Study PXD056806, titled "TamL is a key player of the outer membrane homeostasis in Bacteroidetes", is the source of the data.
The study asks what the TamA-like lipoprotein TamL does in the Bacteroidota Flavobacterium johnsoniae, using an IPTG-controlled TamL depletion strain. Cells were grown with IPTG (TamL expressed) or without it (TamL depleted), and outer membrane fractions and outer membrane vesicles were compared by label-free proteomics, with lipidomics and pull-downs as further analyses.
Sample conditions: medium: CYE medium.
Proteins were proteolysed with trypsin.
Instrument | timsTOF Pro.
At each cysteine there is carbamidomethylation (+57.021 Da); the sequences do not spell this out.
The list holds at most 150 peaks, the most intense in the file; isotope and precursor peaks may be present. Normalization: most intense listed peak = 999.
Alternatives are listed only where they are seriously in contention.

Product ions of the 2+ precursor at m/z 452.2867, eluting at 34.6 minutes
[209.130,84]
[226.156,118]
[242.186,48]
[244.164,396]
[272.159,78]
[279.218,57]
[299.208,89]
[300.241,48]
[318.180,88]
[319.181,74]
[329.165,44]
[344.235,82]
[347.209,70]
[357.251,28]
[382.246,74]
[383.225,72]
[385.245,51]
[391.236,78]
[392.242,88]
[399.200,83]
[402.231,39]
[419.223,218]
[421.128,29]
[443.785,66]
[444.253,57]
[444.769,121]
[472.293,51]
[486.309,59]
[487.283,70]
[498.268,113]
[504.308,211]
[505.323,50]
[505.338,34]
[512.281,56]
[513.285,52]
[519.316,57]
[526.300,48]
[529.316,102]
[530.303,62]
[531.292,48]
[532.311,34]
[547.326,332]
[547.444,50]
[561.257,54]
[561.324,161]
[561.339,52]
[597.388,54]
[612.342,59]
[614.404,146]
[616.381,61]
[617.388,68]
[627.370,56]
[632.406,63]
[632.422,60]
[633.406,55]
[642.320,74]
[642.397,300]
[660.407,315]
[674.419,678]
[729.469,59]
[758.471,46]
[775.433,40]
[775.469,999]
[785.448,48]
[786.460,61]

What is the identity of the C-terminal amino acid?
That is lysine (K).

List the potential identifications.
{"KTIGFLPK": "very strong, 99%"}

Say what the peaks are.
y2-18: 226.156
y2: 244.164
internal TIG: 272.159
internal IGF: 318.180
y3: 357.251
b4-18: 382.246
b4-17: 383.225
y4-18: 486.309
y4-17: 487.283
y4: 504.308
b5-18: 529.316
b5-17: 530.303
b5: 547.326
y5: 561.339
b6-18: 642.397
b6: 660.407
y6: 674.419
y7: 775.469

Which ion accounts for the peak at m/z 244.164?
m/z 244.164 is assigned as y2, that is, the last 2 residues (PK), charge 1+.

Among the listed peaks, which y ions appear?
y2, y3, y4, y5, y6 and y7.